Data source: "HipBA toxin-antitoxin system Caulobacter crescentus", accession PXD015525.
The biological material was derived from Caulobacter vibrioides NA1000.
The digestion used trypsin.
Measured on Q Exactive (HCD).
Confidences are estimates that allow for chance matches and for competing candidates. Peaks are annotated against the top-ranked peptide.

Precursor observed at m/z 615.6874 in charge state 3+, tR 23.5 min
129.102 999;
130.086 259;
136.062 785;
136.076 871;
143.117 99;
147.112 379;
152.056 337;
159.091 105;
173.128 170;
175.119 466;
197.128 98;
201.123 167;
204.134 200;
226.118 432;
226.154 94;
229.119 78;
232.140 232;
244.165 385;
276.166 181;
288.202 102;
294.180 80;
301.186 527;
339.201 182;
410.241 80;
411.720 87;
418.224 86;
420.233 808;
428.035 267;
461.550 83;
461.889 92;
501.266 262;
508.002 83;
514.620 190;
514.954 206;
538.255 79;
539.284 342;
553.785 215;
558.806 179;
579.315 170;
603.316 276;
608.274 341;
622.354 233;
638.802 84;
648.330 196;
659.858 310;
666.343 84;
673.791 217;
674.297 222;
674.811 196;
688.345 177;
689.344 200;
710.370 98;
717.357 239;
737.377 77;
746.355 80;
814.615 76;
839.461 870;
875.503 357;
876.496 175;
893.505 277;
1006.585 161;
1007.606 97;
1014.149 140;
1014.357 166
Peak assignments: 147.112 -> y1+ +K, 204.134 -> y2+ +G, 301.186 -> y3+ +P, 501.266 -> y5+ +AE, 839.461 -> y8+ +PQI, 420.233 -> y8++, 276.166 -> b5++, 622.354 -> b6+ +A, 893.505 -> b9+ +LAS, 1006.585 -> b10+ +I, 129.102 -> y1-H2O+, 130.086 -> y1-NH3+, 411.720 -> y8-NH3++, 875.503 -> b9-H2O+, 294.180 -> int VPP, 339.201 -> int IPQ, 410.241 -> int PQIA, 539.284 -> int PQIAE, 579.315 -> int PPEALA
Peptide candidates:
1. KVPPEALASIPQIAEPGK [strong, 90%]
Modifications: none
Formula: C84H141N21O25
Bond coverage: 8 of 17
Taxon: Caulobacter vibrioides
Precursor neutral mass: 1844.040 Da
Stretches of unproven order: K1-E5, L7-S9, P11-I13, A14-E15